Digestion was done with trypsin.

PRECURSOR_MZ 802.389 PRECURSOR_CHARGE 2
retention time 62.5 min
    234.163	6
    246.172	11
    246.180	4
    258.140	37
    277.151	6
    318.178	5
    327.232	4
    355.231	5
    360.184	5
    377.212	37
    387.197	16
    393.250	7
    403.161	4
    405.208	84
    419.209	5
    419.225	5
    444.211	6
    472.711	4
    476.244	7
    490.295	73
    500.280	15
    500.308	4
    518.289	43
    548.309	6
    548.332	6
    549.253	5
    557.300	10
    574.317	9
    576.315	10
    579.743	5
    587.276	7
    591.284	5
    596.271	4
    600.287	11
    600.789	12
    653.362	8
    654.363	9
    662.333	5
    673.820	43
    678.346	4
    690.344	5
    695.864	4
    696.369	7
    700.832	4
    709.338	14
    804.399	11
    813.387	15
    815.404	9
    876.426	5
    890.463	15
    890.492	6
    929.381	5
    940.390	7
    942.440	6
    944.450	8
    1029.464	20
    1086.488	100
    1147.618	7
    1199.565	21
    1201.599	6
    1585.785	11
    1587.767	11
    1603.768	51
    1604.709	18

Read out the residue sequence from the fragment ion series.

At charge 2+, a precursor m/z of 802.389 gives a neutral mass of 1602.763 Da.

y series read C-terminus first; origin at water plus a proton (19.018):
y2 246.180: +227.162 = a gap that fits K + V (order open)
y3 393.250: +147.070 = F
y4 490.295: +97.045 = P
y5 653.362: +163.067 = Y
y6 813.387: +160.025 = C(+57.02)
y7 942.440: +129.053 = E
y8 1029.464: +87.024 = S
y9 1086.488: +57.024 = G
y10 1199.565: +113.077 = L/I
From the last y ion up to MH+: 404.21 = a gap that this step does not resolve

The b-ion series, read from the N-terminus, with a start of 1.007 (one proton):
b 258.140: +257.133 = a gap that fits A + W, or E + K, or R + T (order open)
b 405.208: +147.068 = F
b 518.289: +113.081 = L/I
b 662.333: +144.044 = a gap that fits G + S (order open)

Result: [257.133 Da]FLGSEC(+57.02)YPF[227.162 Da], incomplete where a mass is shown. Leu and Ile weigh the same, so both are written L.

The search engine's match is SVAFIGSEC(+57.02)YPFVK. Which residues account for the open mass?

Gap 257.133 -> SVA (257.138)
Gap 227.162 -> VK (227.163)
Whole peptide: calculated 1602.775 Da, measured 1602.763.

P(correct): 0.99
Fragment ions: 246.180 y(2); 393.250 y(3); 490.295 y(4); 653.362 y(5); 813.387 y(6); 942.440 y(7); 1029.464 y(8); 1086.488 y(9); 1199.565 y(10); 600.287 y(10)²⁺; 673.820 y(11)²⁺; 709.338 y(12)²⁺; 258.140 b(3); 405.208 b(4); 518.289 b(5); 662.333 b(7); 591.284 y(10)-H2O²⁺; 700.832 y(12)-NH3²⁺; 387.197 b(4)-H2O; 500.280 b(5)-H2O; 557.300 b(6)-H2O; 377.212 a(4); 1603.768 parent; 318.178 internal VAF; 600.789 y(10)²⁺+i